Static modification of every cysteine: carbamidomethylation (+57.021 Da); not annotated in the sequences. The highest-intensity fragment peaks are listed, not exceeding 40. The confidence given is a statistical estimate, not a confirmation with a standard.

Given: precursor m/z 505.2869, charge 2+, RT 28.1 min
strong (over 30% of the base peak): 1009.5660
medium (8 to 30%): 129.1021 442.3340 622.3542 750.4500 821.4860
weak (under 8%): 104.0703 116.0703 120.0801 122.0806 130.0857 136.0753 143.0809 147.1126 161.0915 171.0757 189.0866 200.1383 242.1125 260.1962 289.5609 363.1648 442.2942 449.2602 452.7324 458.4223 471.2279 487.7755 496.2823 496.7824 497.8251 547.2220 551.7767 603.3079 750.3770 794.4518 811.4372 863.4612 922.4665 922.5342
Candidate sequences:
1. STAKSQFLK (near certain)
Modifications: none | Molecular formula: C45H76N12O14 | Calculated mass: 1008.5604 Da | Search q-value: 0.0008 | From protein: DNA replication licensing factor MCM6 (MCM6, Q14566) | Residues: 399-407 | Organism: Homo sapiens | Measured neutral mass: 1008.559 Da | Residues the ladder does not order: S5-Q6
Marked peaks: 120.08 [imm(F)] | 129.10 [y1-H2O] | 130.09 [y1-NH3] | 147.11 [y1] | 161.09 [a2] | 171.08 [b2-H2O] | 189.09 [b2] | 242.11 [b3-H2O] | 260.20 [y2] | 363.16 [internal-SQF] | 496.28 [prec-H2O++] | 603.31 [b6] | 622.35 [y5] | 750.38 [b7] | 750.45 [y6] | 821.49 [y7] | 863.46 [b8] | 922.53 [y8] | 1009.57 [prec]

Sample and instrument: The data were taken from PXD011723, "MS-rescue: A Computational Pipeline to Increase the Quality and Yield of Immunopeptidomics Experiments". Organism(s): Homo sapiens. Peptides analyzed as is, no protease digest. The instrument was Orbitrap Fusion Lumos.